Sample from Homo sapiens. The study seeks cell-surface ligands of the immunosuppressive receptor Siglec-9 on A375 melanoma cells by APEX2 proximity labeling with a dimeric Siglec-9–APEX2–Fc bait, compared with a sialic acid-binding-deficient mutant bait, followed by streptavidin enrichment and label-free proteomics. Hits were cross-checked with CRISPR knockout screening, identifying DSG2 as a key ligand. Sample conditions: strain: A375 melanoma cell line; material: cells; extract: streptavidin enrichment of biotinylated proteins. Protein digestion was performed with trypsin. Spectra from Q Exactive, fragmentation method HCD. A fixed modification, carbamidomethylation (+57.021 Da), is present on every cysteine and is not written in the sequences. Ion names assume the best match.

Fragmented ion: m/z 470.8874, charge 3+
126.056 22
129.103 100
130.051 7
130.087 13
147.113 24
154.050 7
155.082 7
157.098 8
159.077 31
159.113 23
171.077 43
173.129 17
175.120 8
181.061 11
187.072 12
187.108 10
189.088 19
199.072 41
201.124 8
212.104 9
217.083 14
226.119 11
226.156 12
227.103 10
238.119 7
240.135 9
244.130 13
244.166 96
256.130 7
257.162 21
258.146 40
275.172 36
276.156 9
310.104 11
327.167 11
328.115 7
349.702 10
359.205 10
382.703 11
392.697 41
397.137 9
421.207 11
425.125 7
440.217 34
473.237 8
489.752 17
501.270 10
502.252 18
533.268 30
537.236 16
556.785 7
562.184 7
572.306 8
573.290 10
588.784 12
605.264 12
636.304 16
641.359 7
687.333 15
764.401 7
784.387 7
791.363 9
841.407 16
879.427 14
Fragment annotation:
  147.113 y1
  275.172 y2
  537.236 y4
  636.304 y5
  764.401 y6
  382.703 y6^2
  879.427 y7
  440.217 y7^2
  489.752 y8^2
  533.268 y9^2
  217.083 b2
  129.103 y1-H2O
  130.087 y1-NH3
  257.162 y2-H2O
  258.146 y2-NH3
  473.237 y4-CH4SO
  572.306 y5-CH4SO
  501.270 y9-CH4SO^2
  588.784 y10-H2O^2
  199.072 b2-H2O
  328.115 b3-H2O
  189.088 a2
Match: ESESVDKVM[Oxidation]DQK, very strong
Precursor mass error: +4.2 ppm
Intensity explained: 45%
Backbone bonds with an ion: 9 of 11
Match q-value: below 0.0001
Protein: Heterogeneous nuclear ribonucleoprotein D0 (HNRNPD, Q14103)
Protein's organism: Homo sapiens